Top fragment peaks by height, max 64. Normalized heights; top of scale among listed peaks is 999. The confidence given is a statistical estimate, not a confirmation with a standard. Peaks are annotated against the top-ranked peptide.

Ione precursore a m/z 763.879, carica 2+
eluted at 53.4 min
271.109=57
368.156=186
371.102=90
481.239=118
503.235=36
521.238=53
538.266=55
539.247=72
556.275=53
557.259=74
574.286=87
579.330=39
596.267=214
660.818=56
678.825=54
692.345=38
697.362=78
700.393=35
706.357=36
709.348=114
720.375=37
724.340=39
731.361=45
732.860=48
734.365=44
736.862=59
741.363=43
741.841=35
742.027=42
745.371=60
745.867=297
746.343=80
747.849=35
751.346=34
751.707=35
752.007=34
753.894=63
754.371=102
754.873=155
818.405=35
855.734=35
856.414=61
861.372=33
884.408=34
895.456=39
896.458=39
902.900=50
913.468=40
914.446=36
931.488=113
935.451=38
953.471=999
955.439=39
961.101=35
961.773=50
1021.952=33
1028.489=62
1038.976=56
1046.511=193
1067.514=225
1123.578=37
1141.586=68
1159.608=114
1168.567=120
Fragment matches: 368.156 is y3+ | 481.239 is y4+ | 556.275 is b6-H2O+ | 557.259 is b6-NH3+ | 574.286 is b6+ | 596.267 is y5+ | 678.825 is y12++ | 697.362 is b13++ | 709.348 is y6+ | 754.873 is precursor-H2O++ | 818.405 is b8+ | 856.414 is y7+ | 913.468 is b9-H2O+ | 914.446 is b9-NH3+ | 931.488 is b9+ | 935.451 is y8-H2O+ | 953.471 is y8+ | 1028.489 is b10-H2O+ | 1046.511 is b10+ | 1067.514 is y9+ | 1141.586 is b11-H2O+ | 1159.608 is b11+ | 1168.567 is y10+
Assignment: IGSTTNPFLDIPHD
ID confidence: 99%
Modifications: none | Elemental formula: C68H103N17O23 | Calculated mass: 1525.7413 Da | Share of listed intensity explained: 60% | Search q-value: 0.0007 | Protein match: PH and SEC7 domain-containing protein 3 (PSD3, Q9NYI0) | Protein positions: 768-781 | Protein's organism: Homo sapiens | Observed mass: 1525.743 Da | Order not fixed by the main ion series: I1-G2, S3-T4, P12-H13

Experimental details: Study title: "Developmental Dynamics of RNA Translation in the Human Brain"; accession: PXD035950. The sample was sourced from Homo sapiens. Conditions of this sample: material: cerebral cortex; time: adult. Proteolysis was carried out with trypsin. Instrument and fragmentation method: LTQ Orbitrap Velos, CID.